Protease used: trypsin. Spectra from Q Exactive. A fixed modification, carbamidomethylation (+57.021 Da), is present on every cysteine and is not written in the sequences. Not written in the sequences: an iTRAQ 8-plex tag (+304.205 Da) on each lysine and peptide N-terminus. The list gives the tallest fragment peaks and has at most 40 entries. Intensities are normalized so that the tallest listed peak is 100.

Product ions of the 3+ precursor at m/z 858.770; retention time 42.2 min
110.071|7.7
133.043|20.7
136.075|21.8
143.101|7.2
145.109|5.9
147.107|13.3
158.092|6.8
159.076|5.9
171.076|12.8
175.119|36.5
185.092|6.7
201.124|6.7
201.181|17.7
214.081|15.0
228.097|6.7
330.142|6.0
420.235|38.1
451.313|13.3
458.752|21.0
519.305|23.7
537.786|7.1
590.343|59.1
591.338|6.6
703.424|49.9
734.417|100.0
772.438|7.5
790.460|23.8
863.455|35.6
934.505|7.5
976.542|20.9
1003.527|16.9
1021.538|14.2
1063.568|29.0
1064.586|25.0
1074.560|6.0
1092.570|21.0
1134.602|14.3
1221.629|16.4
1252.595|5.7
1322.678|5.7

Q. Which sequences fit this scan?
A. DVALSSGSACTSASLEPSYVLR
Certainty: 99%
Other possibilities: none close

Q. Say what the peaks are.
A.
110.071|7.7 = none
133.043|20.7 = imm C(cam)
136.075|21.8 = imm Y
143.101|7.2 = none
145.109|5.9 = none
147.107|13.3 = none
158.092|6.8 = y1-NH3
159.076|5.9 = int. SA
171.076|12.8 = none
175.119|36.5 = y1
185.092|6.7 = int. PS
201.124|6.7 = int. LS
201.181|17.7 = none
214.081|15.0 = none
228.097|6.7 = none
330.142|6.0 = none
420.235|38.1 = b1
451.313|13.3 = none
458.752|21.0 = none
519.305|23.7 = b2
537.786|7.1 = none
590.343|59.1 = b3
591.338|6.6 = none
703.424|49.9 = b4
734.417|100.0 = y6
772.438|7.5 = b5-H2O
790.460|23.8 = b5
863.455|35.6 = y7
934.505|7.5 = b7
976.542|20.9 = y8
1003.527|16.9 = b8-H2O
1021.538|14.2 = b8
1063.568|29.0 = y9
1064.586|25.0 = a9
1074.560|6.0 = b9-H2O
1092.570|21.0 = b9
1134.602|14.3 = y10
1221.629|16.4 = y11
1252.595|5.7 = b10
1322.678|5.7 = y12

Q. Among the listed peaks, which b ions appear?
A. b1, b2, b3, b4, b5, b7, b8, b9 and b10.

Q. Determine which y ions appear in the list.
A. y1, y6, y7, y8, y9, y10, y11 and y12.